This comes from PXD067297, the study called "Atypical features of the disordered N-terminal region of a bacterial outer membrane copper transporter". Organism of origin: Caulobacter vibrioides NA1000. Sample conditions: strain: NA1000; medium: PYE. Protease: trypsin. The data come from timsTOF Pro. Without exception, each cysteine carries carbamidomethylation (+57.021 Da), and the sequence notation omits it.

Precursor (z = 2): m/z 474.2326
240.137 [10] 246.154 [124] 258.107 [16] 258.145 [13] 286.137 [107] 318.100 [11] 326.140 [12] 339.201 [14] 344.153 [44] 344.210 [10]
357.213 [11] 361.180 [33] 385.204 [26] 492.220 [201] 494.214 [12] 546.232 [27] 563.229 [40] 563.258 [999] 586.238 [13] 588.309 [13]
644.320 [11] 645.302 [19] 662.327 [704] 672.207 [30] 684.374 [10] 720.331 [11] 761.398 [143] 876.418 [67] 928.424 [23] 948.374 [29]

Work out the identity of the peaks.
246.154,y2 +AR
361.180,y3 +D
492.220,y4 +M
563.258,y5 +A
662.327,y6 +V
761.398,y7 +V
876.418,y8 +D
286.137,b3 +ADV
385.204,b4 +V
344.153,y3-17
546.232,y5-17
644.320,y6-18
645.302,y6-17
258.145,a3
357.213,a4

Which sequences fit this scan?
ADVVAMDAR, probability 99%

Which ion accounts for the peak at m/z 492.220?
m/z 492.220, ion y4, the last 4 residues (MDAR), charge 1+.

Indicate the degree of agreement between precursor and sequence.
Using the theoretical m/z of 474.2344, one obtains an error of -3.8 ppm.